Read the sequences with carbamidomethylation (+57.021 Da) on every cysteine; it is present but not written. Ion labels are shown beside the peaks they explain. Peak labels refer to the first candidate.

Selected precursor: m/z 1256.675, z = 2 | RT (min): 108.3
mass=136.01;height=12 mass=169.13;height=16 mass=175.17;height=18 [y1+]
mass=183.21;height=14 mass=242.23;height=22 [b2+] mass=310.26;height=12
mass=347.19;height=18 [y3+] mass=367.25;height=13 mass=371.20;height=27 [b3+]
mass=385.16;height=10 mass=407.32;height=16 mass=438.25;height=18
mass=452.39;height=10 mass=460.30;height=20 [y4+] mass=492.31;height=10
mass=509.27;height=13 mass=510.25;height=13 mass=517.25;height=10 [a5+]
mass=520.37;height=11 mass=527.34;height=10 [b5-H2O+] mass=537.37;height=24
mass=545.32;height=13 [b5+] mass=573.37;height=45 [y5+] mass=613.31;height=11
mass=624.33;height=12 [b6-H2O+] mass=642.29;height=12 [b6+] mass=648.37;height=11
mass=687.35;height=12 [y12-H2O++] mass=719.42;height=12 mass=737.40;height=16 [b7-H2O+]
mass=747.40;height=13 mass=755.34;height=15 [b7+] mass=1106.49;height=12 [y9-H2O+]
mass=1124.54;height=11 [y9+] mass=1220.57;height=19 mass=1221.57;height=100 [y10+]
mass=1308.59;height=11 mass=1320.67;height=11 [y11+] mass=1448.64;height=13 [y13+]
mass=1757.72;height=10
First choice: LQESSPLPVLGAVPW(+15.99)SFDLIATR (moderate)

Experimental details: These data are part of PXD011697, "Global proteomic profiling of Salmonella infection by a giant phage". Recorded for this sample: organism: Salmonella enterica serovar Typhimurium; material: cells; medium: M9CA medium with glucose. Proteolytic enzyme: trypsin. The instrument was Orbitrap Fusion Lumos. Expect fragment mass errors of up to 0.5 m/z.